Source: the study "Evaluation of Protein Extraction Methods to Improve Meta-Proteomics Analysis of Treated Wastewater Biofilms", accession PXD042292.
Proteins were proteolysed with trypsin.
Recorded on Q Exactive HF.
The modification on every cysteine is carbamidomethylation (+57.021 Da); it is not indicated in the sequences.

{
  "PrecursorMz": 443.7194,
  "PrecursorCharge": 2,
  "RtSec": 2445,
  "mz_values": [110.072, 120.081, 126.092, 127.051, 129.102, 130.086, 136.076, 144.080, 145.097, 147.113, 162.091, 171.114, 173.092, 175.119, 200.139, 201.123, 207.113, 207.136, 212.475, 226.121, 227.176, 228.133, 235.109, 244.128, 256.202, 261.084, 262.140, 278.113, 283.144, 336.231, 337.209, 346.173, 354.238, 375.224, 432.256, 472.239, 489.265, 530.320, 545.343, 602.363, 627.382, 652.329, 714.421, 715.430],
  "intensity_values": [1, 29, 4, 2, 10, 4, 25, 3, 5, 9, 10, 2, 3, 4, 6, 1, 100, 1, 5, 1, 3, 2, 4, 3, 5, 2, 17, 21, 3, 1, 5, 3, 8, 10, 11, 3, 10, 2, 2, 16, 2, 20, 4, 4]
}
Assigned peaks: 207.113 [a_2]; 120.081 [imm. F]; 136.076 [imm. Y]; 278.113 [YN internal]; 652.329 [y_5]; 262.140 [y_2]; 489.265 [y_4]; 129.102 [y_1-H2O]; 375.224 [y_3]; 147.113 [y_1]; 200.139 [NL-CO internal]; 130.086 [y_1-NH3]; 235.109 [b_2]; 244.128 [y_2-H2O]; 472.239 [y_4-NH3]; 228.133 [NL internal]
Ranked matches:
* SFYNLDK (confident, 99%)
Modifications: none; Monoisotopic mass: 885.4232 Da; Mass error: +1.1 ppm; Backbone bonds with an ion: 5 of 6; Source protein: Enolase (eno, O69174); Taxon: Staphylococcus aureus; Order taken from the database: S1-F2